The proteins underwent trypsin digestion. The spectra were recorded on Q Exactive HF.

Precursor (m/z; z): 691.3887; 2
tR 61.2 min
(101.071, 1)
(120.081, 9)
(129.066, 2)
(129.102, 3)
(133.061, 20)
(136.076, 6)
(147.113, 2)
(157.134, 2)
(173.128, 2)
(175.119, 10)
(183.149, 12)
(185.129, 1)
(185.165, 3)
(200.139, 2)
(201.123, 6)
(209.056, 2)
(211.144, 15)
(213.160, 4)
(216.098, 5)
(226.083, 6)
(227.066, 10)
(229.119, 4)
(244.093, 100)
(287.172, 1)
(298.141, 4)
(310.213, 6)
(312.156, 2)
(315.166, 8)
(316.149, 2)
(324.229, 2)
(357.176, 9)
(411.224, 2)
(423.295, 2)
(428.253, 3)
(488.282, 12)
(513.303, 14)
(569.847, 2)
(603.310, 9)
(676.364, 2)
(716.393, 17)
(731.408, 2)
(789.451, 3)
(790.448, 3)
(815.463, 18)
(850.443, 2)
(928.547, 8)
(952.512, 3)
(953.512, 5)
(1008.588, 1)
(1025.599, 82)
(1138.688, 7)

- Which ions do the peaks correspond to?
  y1: 175.119
y4: 488.282
y5: 603.310
y6: 716.393
y7: 815.463
y8: 928.547
y9: 1025.599
y9++: 513.303
y10: 1138.688
y10++: 569.847
b2: 244.093
b3: 357.176
b2-H2O: 226.083
b2-NH3: 227.066
a2: 216.098
int. AL-CO: 157.134
int. LP-CO: 183.149
int. AL: 185.129
int. LV-CO: 185.165
int. LD-CO: 201.123
int. LP: 211.144
int. LV: 213.160
int. LD: 229.119
int. PLV: 310.213
int. LPL: 324.229
int. LPLV: 423.295
Imm-Q: 101.071

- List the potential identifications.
  DQLPLVLDALER (confident, 99%)